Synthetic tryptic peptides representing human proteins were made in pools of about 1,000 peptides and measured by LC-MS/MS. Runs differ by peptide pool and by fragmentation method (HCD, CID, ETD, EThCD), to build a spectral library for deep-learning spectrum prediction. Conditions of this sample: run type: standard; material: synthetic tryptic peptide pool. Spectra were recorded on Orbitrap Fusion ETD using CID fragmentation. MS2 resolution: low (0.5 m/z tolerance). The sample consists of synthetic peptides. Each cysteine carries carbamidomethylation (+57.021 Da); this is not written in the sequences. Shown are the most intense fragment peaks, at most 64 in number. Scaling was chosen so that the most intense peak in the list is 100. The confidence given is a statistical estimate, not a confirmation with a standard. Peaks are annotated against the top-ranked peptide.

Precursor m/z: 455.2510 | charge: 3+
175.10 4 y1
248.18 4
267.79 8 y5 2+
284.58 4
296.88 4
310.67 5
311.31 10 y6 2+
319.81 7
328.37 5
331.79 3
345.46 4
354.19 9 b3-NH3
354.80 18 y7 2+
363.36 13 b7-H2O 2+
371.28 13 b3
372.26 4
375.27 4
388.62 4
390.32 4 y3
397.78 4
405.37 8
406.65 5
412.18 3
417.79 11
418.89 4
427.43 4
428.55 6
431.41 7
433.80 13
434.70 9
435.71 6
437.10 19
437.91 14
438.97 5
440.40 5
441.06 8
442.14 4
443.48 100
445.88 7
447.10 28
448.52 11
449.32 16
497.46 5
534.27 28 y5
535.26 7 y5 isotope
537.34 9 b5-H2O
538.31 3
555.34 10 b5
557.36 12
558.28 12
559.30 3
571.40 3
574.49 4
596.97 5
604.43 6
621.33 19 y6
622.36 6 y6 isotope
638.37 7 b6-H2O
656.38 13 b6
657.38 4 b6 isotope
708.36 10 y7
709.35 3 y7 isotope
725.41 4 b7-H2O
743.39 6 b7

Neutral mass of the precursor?
First m/z − 1.00728, then × 3: 1362.731 Da.

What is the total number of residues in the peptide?
Its length is 13 residues.

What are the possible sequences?
RTLPSTSSSGSKR [99%]